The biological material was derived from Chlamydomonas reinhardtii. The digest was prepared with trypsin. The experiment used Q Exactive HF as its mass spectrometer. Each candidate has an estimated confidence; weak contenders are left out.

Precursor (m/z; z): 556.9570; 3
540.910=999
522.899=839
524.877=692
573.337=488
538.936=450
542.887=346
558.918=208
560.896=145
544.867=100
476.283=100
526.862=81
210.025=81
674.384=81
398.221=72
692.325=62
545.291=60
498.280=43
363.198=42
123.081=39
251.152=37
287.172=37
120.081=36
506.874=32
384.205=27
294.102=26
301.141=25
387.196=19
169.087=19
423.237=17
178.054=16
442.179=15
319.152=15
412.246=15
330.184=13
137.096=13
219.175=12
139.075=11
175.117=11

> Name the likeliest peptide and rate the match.
1. LHFFM(+15.99)VGFTPLTSR 99%

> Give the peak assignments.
{"120.081": "imm. F", "175.117": "y1", "251.152": "b2", "287.172": "y5++", "363.198": "y3", "387.196": "b6-H2O++", "398.221": "b3", "476.283": "y4", "545.291": "b4", "573.337": "y5", "674.384": "y6", "692.325": "b5"}

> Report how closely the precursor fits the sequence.
Using the theoretical m/z of 556.9571, one obtains an error of -0.1 ppm.